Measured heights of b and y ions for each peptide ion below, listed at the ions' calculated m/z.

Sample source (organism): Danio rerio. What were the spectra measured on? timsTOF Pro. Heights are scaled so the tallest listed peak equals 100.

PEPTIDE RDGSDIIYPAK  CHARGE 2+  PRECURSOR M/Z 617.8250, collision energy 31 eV
315.203 | 76 y3+
416.189 | 29 b4+
478.266 | 45 y4+
531.216 | 43 b5+
591.350 | 35 y5+
644.300 | 52 b6+
704.434 | 40 y6+
757.384 | 100 b7+
920.447 | 52 b8+
1017.500 | 11 b9+
1088.537 | 12 b10+

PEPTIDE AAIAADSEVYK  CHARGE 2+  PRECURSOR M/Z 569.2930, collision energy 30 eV
256.166 | 71 b3+
310.176 | 100 y2+
327.203 | 49 b4+
398.240 | 11 b5+
409.245 | 68 y3+
538.287 | 41 y4+
600.299 | 41 b7+
625.319 | 26 y5+
729.341 | 19 b8+
740.346 | 34 y6+
811.383 | 41 y7+
882.420 | 42 y8+
995.504 | 14 y9+
1066.542 | 29 y10+

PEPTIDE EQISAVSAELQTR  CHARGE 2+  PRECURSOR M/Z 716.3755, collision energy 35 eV
258.108 | 26 b2+
276.167 | 17 y2+
371.193 | 18 b3+
404.225 | 19 y3+
458.225 | 8 b4+
517.309 | 25 y4+
529.262 | 36 b5+
628.330 | 28 b6+
646.352 | 31 y5+
715.362 | 23 b7+
717.389 | 46 y6+
786.399 | 28 b8+
804.421 | 100 y7+
903.489 | 76 y8+
915.442 | 25 b9+
974.527 | 12 y9+
1061.559 | 56 y10+
1174.643 | 18 y11+

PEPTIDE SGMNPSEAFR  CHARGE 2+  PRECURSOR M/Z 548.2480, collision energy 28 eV
276.101 | 5 b3+
322.187 | 5 y2+
390.144 | 14 b4+
393.224 | 19 y3+
487.197 | 3 b5+
522.267 | 8 y4+
574.229 | 2 b6+
609.299 | 24 y5+
706.352 | 100 y6+
820.395 | 12 y7+
951.435 | 5 y8+
1008.457 | 3 y9+

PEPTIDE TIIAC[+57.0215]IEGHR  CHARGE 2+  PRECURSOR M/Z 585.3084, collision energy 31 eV
215.139 | 35 b2+
312.178 | 70 y2+
328.223 | 12 b3+
369.199 | 52 y3+
399.260 | 52 b4+
498.242 | 44 y4+
611.326 | 45 y5+
771.357 | 58 y6+
842.394 | 100 y7+
955.478 | 45 y8+